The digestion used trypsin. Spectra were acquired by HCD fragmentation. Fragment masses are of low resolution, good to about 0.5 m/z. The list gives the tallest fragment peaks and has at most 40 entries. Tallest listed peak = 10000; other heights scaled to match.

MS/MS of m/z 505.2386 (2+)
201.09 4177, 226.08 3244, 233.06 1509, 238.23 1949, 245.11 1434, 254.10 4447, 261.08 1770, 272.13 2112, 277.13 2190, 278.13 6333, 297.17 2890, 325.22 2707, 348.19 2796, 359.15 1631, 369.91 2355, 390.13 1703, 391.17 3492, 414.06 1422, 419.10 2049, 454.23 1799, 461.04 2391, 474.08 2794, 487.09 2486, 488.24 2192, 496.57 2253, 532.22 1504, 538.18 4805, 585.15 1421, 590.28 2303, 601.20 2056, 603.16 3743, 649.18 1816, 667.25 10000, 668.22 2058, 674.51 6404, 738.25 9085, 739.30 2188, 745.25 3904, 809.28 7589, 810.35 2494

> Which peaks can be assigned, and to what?
b2 at 201.09; b3-18 at 254.10; y2-17 at 261.08; b3 at 272.13; y2 at 278.13; y6^2+ at 369.91; y3 at 391.17; b5-18 at 454.23; y4 at 538.18; b6-18 at 601.20; y5 at 667.25; y5 isotope at 668.22; y6 at 738.25; y6 isotope at 739.30; y7 at 809.28; y7 isotope at 810.35

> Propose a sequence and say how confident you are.
EAAAEM[+15.9949]IMK
Probability: 0.90
Other contenders: EAAAEMIM[+15.9949]K, probability 0.10
The peaks do not settle the modification site.